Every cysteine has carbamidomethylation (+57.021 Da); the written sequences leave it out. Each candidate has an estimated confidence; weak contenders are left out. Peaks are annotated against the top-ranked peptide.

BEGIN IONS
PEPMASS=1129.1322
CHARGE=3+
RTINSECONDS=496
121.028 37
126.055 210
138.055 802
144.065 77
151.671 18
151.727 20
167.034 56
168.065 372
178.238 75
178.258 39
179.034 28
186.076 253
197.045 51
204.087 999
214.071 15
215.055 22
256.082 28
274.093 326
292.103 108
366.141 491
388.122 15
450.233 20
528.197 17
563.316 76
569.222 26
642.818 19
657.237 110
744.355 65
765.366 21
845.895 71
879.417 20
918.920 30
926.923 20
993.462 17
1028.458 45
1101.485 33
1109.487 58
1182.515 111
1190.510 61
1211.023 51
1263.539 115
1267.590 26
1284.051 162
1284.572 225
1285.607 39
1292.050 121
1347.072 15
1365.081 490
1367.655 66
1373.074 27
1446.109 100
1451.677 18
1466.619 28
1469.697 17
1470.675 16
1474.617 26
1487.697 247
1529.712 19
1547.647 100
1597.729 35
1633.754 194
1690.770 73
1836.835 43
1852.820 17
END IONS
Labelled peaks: {"450.233": "y4", "563.316": "y5 +I", "879.417": "y8 +NSD", "993.462": "y9 +N", "138.055": "HexNAc fragment oxonium", "144.065": "HexNAc fragment oxonium", "168.065": "HexNAc-2H2O oxonium", "186.076": "HexNAc-H2O oxonium", "204.087": "HexNAc oxonium", "274.093": "NeuAc-H2O oxonium", "292.103": "NeuAc oxonium", "366.141": "HexHexNAc oxonium", "528.197": "Hex2HexNAc oxonium", "642.818": "Y0++", "657.237": "HexHexNAcNeuAc oxonium", "744.355": "Y1++", "845.895": "Y2++", "918.920": "Y2+Fuc++", "926.923": "Y3++", "1487.697": "Y1", "1633.754": "Y1+Fuc", "1690.770": "Y2", "1836.835": "Y2+Fuc", "1852.820": "Y3"}
Proposed peptides:
1) YKN[+2100.7615]NSDISSTR - 90%
Modifications: an N-glycan of composition HexNAc5Hex4Fuc1NeuAc1 on N3; Formula: C133H217N23O78; Matched intensity: 63%; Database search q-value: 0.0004; Organism: Homo sapiens; Observed mass: 3384.375 Da

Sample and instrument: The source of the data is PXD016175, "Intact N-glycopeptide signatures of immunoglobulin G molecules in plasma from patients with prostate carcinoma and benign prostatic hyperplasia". Sample: Homo sapiens. Digestion enzyme: trypsin. Data were collected with HCD fragmentation on Orbitrap Fusion Lumos.